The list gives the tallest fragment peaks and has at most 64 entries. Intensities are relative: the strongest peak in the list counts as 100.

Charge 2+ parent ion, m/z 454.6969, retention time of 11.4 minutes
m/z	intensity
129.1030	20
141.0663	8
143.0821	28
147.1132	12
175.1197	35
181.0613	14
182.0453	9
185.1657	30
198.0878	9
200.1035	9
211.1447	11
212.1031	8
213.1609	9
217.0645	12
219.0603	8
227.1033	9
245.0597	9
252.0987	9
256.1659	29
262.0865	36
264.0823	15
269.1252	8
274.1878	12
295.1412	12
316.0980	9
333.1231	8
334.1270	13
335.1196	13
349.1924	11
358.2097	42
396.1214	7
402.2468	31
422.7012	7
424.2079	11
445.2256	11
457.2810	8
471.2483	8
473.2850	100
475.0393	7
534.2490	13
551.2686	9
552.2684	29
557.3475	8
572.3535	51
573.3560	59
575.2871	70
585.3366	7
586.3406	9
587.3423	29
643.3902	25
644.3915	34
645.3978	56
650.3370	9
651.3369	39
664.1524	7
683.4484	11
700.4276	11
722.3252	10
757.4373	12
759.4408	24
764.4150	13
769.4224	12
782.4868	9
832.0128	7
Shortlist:
1. ADM[+15.9949]PEMAK 0.90
Modified residues: oxidation on M3 | Formula: C36H61N9O14S2 | Theoretical neutral mass: 907.3779 Da | Error: +1.4 ppm | Explained intensity: 11% | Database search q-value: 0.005 | Organism: Candidatus Thiodictyon
Annotated peaks:
- 575.2871: y5
- 129.1030: y1-H2O
- 147.1132: y1
- 349.1924: y3
- 722.3252: y6
- 316.0980: b3-H2O

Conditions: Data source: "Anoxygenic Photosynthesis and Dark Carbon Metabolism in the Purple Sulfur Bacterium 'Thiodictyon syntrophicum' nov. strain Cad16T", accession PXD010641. The biological source of the sample is Candidatus Thiodictyon syntrophicum str. Cad16. Sample details: strain: Cad16T; genome: GCA_002813775.1; material: cells from in situ dialysis bag culture; medium: autotrophic Pfennig's medium II; setting: Lake Cadagno chemocline, in situ. The sample was digested using trypsin. The instrument in this experiment was Q Exactive; ions were fragmented by HCD.